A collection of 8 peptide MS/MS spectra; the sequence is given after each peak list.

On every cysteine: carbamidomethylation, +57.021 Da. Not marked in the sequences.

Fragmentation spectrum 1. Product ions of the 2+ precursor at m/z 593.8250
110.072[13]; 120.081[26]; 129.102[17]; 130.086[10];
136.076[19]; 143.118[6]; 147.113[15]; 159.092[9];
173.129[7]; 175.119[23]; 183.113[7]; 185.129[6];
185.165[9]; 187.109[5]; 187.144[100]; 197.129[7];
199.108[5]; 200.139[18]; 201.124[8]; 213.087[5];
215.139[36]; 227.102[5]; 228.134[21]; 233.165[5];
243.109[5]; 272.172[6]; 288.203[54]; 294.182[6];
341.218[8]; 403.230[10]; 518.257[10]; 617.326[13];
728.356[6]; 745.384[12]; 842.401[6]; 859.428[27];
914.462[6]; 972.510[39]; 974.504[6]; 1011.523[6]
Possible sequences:
#1 TILNQVDDLR (0.99)
Calculated mass: 1185.6354 Da
Fragment matches:
m/z 175.12: y1
m/z 288.20: y2
m/z 403.23: y3
m/z 518.26: y4
m/z 617.33: y5
m/z 745.38: y6
m/z 859.43: y7
m/z 972.51: y8
m/z 215.14: b2
m/z 728.36: y6-17
m/z 842.40: y7-17
m/z 197.13: b2-18
m/z 187.14: a2
m/z 200.14: internal-LN-28
m/z 228.13: internal-LN
m/z 243.11: internal-NQ
m/z 341.22: internal-ILN

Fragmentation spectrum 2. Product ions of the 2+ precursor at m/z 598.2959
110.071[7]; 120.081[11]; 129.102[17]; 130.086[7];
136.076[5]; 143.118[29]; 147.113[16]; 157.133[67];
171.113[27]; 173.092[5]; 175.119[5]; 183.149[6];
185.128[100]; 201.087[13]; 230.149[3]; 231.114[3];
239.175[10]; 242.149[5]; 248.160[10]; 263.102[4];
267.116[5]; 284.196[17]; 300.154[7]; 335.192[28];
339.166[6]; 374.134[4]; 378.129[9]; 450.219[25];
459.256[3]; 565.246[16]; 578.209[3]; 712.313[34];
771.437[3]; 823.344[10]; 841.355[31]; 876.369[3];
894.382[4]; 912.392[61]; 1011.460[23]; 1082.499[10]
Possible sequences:
#1 LAVAEFDDSTK (0.99)
Calculated mass: 1194.5768 Da
Fragment matches:
m/z 147.11: y1
m/z 248.16: y2
m/z 335.19: y3
m/z 450.22: y4
m/z 565.25: y5
m/z 712.31: y6
m/z 841.36: y7
m/z 912.39: y8
m/z 1011.46: y9
m/z 1082.50: y10
m/z 185.13: b2
m/z 284.20: b3
m/z 129.10: y1-18
m/z 130.09: y1-17
m/z 230.15: y2-18
m/z 823.34: y7-18
m/z 894.38: y8-18
m/z 157.13: a2
m/z 143.12: internal-AV-28
m/z 171.11: internal-AV
m/z 173.09: internal-AE-28
m/z 201.09: internal-AE
m/z 242.15: internal-AVA
m/z 263.10: internal-FD
m/z 300.15: internal-VAE
m/z 378.13: internal-FDD
m/z 120.08: immonium F

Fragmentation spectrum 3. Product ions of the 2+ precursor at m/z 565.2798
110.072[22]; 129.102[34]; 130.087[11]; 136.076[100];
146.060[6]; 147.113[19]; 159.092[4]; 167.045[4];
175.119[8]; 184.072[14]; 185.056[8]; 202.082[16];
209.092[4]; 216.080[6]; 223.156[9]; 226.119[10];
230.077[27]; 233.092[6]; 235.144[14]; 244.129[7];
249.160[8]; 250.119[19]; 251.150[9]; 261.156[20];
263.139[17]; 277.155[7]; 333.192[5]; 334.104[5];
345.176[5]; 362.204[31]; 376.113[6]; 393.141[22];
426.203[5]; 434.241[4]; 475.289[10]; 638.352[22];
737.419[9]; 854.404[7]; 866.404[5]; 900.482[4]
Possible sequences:
#1 NDYVYITNK (0.99)
Calculated mass: 1128.5451 Da
Fragment matches:
m/z 147.11: y1
m/z 261.16: y2
m/z 362.20: y3
m/z 475.29: y4
m/z 638.35: y5
m/z 737.42: y6
m/z 900.48: y7
m/z 230.08: b2
m/z 393.14: b3
m/z 129.10: y1-18
m/z 130.09: y1-17
m/z 244.13: y2-17
m/z 345.18: y3-17
m/z 376.11: b3-17
m/z 202.08: a2
m/z 235.14: internal-YV-28
m/z 249.16: internal-YI-28
m/z 263.14: internal-YV
m/z 277.16: internal-YI
m/z 426.20: internal-YVY
m/z 136.08: immonium Y

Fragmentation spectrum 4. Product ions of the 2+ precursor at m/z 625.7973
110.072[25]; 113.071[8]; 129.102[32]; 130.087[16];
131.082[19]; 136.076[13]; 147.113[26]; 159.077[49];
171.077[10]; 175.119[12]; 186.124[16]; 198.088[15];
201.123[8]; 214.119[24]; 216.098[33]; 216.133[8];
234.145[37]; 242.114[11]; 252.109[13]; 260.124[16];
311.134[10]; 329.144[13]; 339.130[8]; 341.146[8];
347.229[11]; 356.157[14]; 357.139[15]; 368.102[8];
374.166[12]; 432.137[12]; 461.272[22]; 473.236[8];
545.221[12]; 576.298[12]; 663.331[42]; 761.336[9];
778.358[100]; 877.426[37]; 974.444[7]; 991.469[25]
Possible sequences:
#1 TGTNVDSDNLSK (0.99)
Calculated mass: 1249.5786 Da
Fragment matches:
m/z 147.11: y1
m/z 234.15: y2
m/z 347.23: y3
m/z 461.27: y4
m/z 576.30: y5
m/z 663.33: y6
m/z 778.36: y7
m/z 877.43: y8
m/z 991.47: y9
m/z 159.08: b2
m/z 260.12: b3
m/z 374.17: b4
m/z 473.24: b5
m/z 129.10: y1-18
m/z 130.09: y1-17
m/z 216.13: y2-18
m/z 761.34: y7-17
m/z 974.44: y9-17
m/z 242.11: b3-18
m/z 356.16: b4-18
m/z 357.14: b4-17
m/z 131.08: a2
m/z 186.12: internal-NV-28
m/z 198.09: internal-TN-18
m/z 201.12: internal-LS
m/z 214.12: internal-NV
m/z 216.10: internal-TN
m/z 329.14: internal-NVD
m/z 432.14: internal-DSDN

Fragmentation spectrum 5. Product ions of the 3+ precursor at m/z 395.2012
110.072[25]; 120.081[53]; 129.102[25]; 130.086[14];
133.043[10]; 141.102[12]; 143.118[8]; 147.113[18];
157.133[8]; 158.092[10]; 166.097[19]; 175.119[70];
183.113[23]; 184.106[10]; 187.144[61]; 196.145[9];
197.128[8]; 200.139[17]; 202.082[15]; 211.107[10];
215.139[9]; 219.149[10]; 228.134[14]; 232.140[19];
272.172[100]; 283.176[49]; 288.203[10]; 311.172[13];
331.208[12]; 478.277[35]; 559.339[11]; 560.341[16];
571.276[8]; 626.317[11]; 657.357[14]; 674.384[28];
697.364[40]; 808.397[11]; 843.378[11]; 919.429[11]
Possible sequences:
#1 LNLGCGADHVK (0.90)
Calculated mass: 1182.5815 Da
Fragment matches:
m/z 147.11: y1
m/z 626.32: y6
m/z 843.38: y8
m/z 228.13: b2
m/z 129.10: y1-18
m/z 130.09: y1-17
m/z 211.11: b2-17
m/z 200.14: a2
m/z 110.07: immonium H
m/z 133.04: immonium C(cam)

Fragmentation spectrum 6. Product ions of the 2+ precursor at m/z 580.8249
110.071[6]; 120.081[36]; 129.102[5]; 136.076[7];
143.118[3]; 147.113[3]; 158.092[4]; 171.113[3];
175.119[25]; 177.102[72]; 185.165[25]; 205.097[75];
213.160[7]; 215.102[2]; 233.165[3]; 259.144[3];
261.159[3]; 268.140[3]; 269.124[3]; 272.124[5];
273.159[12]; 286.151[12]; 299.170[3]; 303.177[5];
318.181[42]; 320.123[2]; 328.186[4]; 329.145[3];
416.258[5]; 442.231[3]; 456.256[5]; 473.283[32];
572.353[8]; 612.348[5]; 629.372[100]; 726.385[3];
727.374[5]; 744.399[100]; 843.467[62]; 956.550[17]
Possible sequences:
#1 GFLVDGVGLQR (0.99)
Calculated mass: 1159.6350 Da
Fragment matches:
m/z 175.12: y1
m/z 303.18: y2
m/z 416.26: y3
m/z 473.28: y4
m/z 572.35: y5
m/z 629.37: y6
m/z 744.40: y7
m/z 843.47: y8
m/z 956.55: y9
m/z 205.10: b2
m/z 318.18: b3
m/z 158.09: y1-17
m/z 286.15: y2-17
m/z 456.26: y4-17
m/z 612.35: y6-17
m/z 726.39: y7-18
m/z 727.37: b8-18
m/z 177.10: a2
m/z 143.12: internal-GL-28
m/z 171.11: internal-GL
m/z 185.17: internal-LV-28
m/z 213.16: internal-LV
m/z 215.10: internal-VD
m/z 233.17: internal-FL-28
m/z 261.16: internal-FL
m/z 272.12: internal-VDG
m/z 299.17: internal-GLQ
m/z 328.19: internal-LVD
m/z 329.15: internal-DGVG
m/z 120.08: immonium F

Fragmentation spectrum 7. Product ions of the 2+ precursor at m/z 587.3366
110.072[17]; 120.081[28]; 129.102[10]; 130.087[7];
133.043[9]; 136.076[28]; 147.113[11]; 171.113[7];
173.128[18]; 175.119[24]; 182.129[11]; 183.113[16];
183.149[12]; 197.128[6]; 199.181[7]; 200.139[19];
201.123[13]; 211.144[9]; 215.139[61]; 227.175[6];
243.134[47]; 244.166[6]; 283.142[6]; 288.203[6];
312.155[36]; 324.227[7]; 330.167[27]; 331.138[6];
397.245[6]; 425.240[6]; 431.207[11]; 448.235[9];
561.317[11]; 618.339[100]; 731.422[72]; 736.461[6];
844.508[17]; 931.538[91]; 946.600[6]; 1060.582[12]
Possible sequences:
#1 LESLLGLCLR (0.99)
Calculated mass: 1172.6587 Da
Fragment matches:
m/z 175.12: y1
m/z 288.20: y2
m/z 448.24: y3
m/z 561.32: y4
m/z 618.34: y5
m/z 731.42: y6
m/z 844.51: y7
m/z 931.54: y8
m/z 1060.58: y9
m/z 243.13: b2
m/z 330.17: b3
m/z 431.21: y3-17
m/z 312.16: b3-18
m/z 425.24: b4-18
m/z 215.14: a2
m/z 171.11: internal-LG
m/z 173.13: internal-SL-28
m/z 183.11: internal-SL-18
m/z 199.18: internal-LL-28
m/z 201.12: internal-SL
m/z 227.18: internal-LL
m/z 133.04: immonium C(cam)

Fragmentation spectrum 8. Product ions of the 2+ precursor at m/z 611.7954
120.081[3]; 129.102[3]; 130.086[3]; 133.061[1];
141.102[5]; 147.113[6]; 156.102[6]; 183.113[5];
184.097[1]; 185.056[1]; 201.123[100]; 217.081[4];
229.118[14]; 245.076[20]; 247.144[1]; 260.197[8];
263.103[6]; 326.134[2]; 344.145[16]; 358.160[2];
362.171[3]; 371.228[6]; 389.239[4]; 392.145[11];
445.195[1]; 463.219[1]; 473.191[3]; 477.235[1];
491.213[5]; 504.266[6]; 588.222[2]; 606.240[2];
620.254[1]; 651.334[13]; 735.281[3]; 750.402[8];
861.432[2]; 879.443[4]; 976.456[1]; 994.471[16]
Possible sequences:
#1 DIDEVFDEIK (0.99)
Calculated mass: 1221.5765 Da
Fragment matches:
m/z 147.11: y1
m/z 260.20: y2
m/z 389.24: y3
m/z 504.27: y4
m/z 651.33: y5
m/z 750.40: y6
m/z 879.44: y7
m/z 994.47: y8
m/z 229.12: b2
m/z 344.15: b3
m/z 473.19: b4
m/z 129.10: y1-18
m/z 130.09: y1-17
m/z 371.23: y3-18
m/z 861.43: y7-18
m/z 976.46: y8-18
m/z 326.13: b3-18
m/z 201.12: a2
m/z 445.20: a4
m/z 217.08: internal-DE-28
m/z 245.08: internal-DE
m/z 247.14: internal-VF
m/z 263.10: internal-FD
m/z 358.16: internal-IDE
m/z 362.17: internal-VFD
m/z 392.15: internal-FDE
m/z 491.21: internal-DEVF
m/z 120.08: immonium F

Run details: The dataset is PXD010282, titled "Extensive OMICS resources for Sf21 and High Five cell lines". The study's record names Spodoptera frugiperda and Trichoplusia ni. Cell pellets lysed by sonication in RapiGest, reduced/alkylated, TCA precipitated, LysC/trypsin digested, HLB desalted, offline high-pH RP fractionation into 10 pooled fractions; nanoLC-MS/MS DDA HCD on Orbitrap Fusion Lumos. The digesting enzyme was trypsin. Peaks come from MaxQuant's processed lists, in which most multiply charged fragments are given as 1+.